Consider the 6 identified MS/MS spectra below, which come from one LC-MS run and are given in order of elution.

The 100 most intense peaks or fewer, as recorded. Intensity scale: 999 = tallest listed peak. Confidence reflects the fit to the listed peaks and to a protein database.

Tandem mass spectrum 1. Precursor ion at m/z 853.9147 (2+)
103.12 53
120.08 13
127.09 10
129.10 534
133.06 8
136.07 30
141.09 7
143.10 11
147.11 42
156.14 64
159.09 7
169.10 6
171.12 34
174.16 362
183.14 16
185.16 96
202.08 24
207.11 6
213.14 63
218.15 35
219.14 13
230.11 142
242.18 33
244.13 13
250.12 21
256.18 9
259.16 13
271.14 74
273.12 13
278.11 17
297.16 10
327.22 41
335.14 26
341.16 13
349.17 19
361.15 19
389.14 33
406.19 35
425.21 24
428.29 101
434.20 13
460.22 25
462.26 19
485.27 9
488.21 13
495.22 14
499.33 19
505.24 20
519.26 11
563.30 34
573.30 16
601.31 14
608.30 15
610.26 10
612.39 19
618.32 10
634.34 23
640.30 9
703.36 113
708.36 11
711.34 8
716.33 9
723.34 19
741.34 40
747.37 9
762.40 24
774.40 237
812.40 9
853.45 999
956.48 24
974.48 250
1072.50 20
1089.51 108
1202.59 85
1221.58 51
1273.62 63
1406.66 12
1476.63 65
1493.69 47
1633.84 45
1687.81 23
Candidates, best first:
1. VGNYALDPDQATLDSK 0.99
Mods: none
Matched intensity: 30%
Fragment matches:
a2: 129.10
imm Y: 136.07
b3: 271.14
internal GNY: 335.14
y3: 349.17
b4: 434.20
y4: 462.26
b5-NH3: 488.21
b5: 505.24
y5: 563.30
b6: 618.32
y6: 634.34
b7-NH3: 716.33
y7: 762.40
b8-H2O: 812.40
y9-H2O: 956.48
y9: 974.48
y10: 1089.51
y11: 1202.59
y12: 1273.62

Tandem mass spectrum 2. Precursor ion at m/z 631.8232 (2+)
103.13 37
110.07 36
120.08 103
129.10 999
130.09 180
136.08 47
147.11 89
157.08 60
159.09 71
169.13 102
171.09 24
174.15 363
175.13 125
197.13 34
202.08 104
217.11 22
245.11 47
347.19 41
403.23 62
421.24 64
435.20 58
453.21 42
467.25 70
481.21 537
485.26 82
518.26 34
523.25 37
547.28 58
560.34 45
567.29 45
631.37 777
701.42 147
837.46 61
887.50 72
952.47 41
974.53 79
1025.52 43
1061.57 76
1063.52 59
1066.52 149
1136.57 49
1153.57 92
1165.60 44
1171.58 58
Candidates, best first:
1. NSSSWAAVLAEK 0.90
Mods: none
Matched intensity: 30%
Fragment matches:
y1-H2O: 129.10
imm W: 159.09
b2: 202.08
y3: 347.19
y7: 701.42
y8: 887.50
y9: 974.53
y10: 1061.57

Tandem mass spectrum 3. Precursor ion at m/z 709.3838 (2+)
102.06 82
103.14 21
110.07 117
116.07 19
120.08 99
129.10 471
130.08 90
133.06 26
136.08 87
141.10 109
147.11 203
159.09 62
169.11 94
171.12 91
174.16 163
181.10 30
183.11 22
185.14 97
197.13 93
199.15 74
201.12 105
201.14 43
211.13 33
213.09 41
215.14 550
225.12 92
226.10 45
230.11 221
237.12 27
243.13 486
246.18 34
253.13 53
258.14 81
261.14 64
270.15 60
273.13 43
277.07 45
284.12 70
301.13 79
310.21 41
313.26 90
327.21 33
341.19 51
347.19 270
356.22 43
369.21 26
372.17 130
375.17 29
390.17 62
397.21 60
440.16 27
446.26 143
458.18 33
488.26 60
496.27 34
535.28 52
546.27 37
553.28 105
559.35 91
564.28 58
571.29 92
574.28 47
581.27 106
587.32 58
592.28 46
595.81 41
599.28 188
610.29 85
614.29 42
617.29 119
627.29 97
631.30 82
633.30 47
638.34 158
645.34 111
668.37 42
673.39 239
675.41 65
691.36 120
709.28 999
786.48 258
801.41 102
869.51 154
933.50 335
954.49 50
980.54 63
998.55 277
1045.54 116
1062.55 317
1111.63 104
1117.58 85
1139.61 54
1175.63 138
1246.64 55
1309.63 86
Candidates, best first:
1. ELIEM[Oxidation]LNLVAEK 0.90
2. EIIEM[Oxidation]LNLVAEK 0.05
These differ only by I and L, which have the same mass.
Mods: oxidation on M5
Matched intensity: 40%
Fragment matches (best match):
a1: 102.06
y1: 147.11
a2: 215.14
b2-H2O: 225.12
b2: 243.13
y2-H2O: 258.14
internal NLV: 327.21
y3: 347.19
b3: 356.22
internal M[Oxidation]LN: 375.17
internal IEM[Oxidation]: 390.17
y4: 446.26
internal M[Oxidation]LNL: 488.26
y5: 559.35
b5-H2O: 614.29
y6: 673.39
y7: 786.48
y8-CH4SO: 869.51
y8: 933.50
b8-H2O: 954.49
y9-CH4SO: 998.55
y9-NH3: 1045.54
y9: 1062.55
y10-CH4SO: 1111.63
y10: 1175.63

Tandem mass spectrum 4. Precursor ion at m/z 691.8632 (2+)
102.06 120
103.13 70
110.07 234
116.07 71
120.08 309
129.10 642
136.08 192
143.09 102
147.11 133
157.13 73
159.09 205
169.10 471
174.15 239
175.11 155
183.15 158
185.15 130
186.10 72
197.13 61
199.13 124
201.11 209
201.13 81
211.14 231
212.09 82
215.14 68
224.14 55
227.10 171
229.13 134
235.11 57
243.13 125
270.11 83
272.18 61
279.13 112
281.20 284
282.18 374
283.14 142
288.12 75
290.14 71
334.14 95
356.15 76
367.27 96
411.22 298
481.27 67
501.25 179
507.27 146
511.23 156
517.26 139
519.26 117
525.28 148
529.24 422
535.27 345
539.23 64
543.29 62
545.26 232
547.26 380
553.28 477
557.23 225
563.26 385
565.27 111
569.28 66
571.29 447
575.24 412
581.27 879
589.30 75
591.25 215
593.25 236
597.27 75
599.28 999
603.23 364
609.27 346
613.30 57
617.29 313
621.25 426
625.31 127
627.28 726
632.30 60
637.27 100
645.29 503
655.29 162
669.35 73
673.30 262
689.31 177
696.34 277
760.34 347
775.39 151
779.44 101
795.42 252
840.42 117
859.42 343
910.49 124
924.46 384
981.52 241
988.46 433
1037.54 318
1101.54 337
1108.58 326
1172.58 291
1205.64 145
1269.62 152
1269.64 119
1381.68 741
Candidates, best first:
1. IPALEVAGM[Oxidation]YFR 0.90
Mods: oxidation on M9
Matched intensity: 23%
Fragment matches:
imm F: 120.08
imm Y: 136.08
a2: 183.15
b2: 211.14
b3: 282.18
y5-CH4SO: 625.31
y5: 689.31
y6-CH4SO: 696.34
y6: 760.34
y7-CH4SO: 795.42
y7: 859.42
y8-CH4SO: 924.46
y8: 988.46
y9-CH4SO: 1037.54
y9: 1101.54
y10-CH4SO: 1108.58
y10: 1172.58
y11-CH4SO: 1205.64
y11: 1269.62

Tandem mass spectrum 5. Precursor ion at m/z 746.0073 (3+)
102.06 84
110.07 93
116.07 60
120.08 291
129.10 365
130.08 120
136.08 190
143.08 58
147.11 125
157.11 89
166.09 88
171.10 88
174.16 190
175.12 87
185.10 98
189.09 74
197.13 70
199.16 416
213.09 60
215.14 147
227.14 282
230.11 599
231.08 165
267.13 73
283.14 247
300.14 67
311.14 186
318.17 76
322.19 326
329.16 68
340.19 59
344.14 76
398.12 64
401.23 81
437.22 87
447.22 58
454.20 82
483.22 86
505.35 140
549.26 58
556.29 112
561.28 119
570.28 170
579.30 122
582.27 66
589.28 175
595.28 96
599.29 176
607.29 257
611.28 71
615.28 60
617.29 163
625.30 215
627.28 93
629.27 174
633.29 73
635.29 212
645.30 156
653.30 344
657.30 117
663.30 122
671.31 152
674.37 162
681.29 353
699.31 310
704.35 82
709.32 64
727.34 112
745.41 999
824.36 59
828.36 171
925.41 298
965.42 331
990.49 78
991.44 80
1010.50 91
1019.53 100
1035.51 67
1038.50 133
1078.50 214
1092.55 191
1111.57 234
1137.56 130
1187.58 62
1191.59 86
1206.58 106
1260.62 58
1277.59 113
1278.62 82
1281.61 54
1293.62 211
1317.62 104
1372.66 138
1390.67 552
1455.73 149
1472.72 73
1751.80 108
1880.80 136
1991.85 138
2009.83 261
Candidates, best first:
1. ILEEDDDQSLIHEFDDFR 0.99
Mods: none
Matched intensity: 22%
Fragment matches:
imm E: 102.06
imm H: 110.07
imm F: 120.08
y1-H2O: 157.11
y2: 322.19
y3: 437.22
y7^2+: 483.22
b5-H2O: 582.27
y5: 699.31
y6: 828.36
y7: 965.42
y8: 1078.50
y9: 1191.59
y10-H2O: 1260.62
y10: 1278.62
b12-H2O: 1390.67
y15: 1880.80
y16-H2O: 1991.85
y16: 2009.83

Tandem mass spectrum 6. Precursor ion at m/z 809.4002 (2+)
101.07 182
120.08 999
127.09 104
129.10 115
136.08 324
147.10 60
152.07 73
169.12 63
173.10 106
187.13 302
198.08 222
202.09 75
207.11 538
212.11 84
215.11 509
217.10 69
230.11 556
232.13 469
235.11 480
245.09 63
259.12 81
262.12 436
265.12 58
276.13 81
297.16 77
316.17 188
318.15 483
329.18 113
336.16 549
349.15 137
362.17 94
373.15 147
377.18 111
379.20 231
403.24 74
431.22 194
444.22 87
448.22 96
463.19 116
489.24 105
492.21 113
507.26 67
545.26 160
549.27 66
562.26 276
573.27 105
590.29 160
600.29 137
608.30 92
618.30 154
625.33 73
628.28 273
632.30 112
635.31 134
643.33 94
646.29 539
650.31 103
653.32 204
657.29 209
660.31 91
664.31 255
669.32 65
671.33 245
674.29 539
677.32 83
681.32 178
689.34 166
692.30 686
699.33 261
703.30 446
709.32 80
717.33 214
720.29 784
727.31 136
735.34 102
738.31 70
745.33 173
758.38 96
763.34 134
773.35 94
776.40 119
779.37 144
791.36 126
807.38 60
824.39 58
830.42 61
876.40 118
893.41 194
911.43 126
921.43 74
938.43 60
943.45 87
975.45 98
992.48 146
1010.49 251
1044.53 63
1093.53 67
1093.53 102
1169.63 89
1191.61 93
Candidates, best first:
1. AYTINSFNVTQFNV 0.99
Mods: none
Matched intensity: 36%
Fragment matches:
imm Q: 101.07
imm F: 120.08
imm Y: 136.08
a2: 207.11
b2-H2O: 217.10
y2: 232.13
b2: 235.11
b3-H2O: 318.15
internal TIN: 329.18
b3: 336.16
internal NSF: 349.15
y3-NH3: 362.17
internal TQF: 377.18
y3: 379.20
b4-H2O: 431.22
internal SFNV: 448.22
internal NSFN: 463.19
y4-H2O: 489.24
y4: 507.26
y5-H2O: 590.29
y5: 608.30
b6-H2O: 632.30
b6: 650.31
b7-H2O: 779.37
b8-H2O: 893.41
b8: 911.43
b9-H2O: 992.48
b9: 1010.49
b10-H2O: 1093.53

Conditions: Cleaved with trypsin.